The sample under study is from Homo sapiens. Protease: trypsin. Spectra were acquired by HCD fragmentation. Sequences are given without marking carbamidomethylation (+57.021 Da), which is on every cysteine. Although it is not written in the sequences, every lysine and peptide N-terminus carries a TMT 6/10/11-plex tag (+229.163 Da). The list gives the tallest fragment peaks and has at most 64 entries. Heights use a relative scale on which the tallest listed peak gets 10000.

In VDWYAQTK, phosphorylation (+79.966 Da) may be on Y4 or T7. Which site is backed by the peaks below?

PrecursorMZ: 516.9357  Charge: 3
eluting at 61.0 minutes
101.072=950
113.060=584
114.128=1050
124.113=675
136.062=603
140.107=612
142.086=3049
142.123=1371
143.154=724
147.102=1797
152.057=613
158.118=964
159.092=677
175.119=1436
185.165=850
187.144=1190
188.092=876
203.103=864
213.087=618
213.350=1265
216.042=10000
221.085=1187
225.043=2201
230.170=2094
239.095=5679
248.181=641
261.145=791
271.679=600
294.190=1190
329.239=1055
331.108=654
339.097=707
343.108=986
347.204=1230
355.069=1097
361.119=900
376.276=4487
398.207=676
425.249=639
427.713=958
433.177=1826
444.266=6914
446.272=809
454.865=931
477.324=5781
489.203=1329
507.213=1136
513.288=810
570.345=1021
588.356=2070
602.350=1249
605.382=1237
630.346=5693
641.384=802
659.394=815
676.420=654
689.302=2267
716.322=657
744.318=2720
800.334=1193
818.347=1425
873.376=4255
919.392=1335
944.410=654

Fits Y4, not T7: y2+ at 477.324, y3+ at 605.382 and b4+ at 873.376. The modification is on Y4: VDWY[Phospho]AQTK.

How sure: 0.99
Assignments: 216.042 [immonium Y(ph)] | 444.266 [b2+] | 477.324 [y2+] | 630.346 [b3+] | 376.276 [y1+] | 873.376 [b4+] | 230.170 [intact tag] | 588.356 [y3-NH3+] | 602.350 [a3+] | 605.382 [y3+] | 294.190 [y3-H2O++] | 329.239 [b1+] | 101.072 [immonium Q] | 659.394 [y4-NH3+] | 159.092 [immonium W] | 676.420 [y4+] | 944.410 [b5+]